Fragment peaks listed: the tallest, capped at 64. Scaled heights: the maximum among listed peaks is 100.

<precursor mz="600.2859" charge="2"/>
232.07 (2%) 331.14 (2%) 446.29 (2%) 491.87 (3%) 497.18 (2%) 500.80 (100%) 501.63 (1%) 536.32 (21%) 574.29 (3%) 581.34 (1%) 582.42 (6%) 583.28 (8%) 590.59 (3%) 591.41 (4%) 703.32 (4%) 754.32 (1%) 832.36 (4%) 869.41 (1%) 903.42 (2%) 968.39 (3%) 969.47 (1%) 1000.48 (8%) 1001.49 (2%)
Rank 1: GAAPAEEQDVGR
Est. probability: 99%
Modifications: none
Chemical formula: C48H78N16O20
Calculated mass: 1198.5578 Da
Share of listed intensity explained: 88%
Cleavages seen: 8 of 11
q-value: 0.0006
Source protein: Lysine--tRNA ligase (lysS, A0A1M5ZXE0)
Protein positions: 10-21
Protein's organism: Butyrivibrio fibrisolvens
Stretches of unproven order: G1-A2, P4-A5, G11-R12
Assigned peaks: y2 (232.07), y3 (331.14), y4 (446.29), y9-18^2 (491.87), b6 (497.18), y9^2 (500.80), y10^2 (536.32), y5 (574.29), prec-18^2 (591.41), y6 (703.32), b8 (754.32), y7 (832.36), b9 (869.41), b10 (968.39), b10 isotope (969.47), y9 (1000.48), y9 isotope (1001.49)

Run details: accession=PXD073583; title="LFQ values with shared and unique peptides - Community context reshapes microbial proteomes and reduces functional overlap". Synthetic consortia of gut-derived bacteria were grown as single cultures, pairwise cultures and four-member communities in YCFA medium with wheat straw fiber or fructose as the carbon source. Proteomes of cell pellets and supernatants were profiled to test how community partners, versus carbon source, shape each species' protein abundance and functional overlap. The sample: medium: YCFA medium. Digested with trypsin. Ion dissociation was performed by CID. Low-resolution MS/MS; allow 0.5 m/z on fragment masses.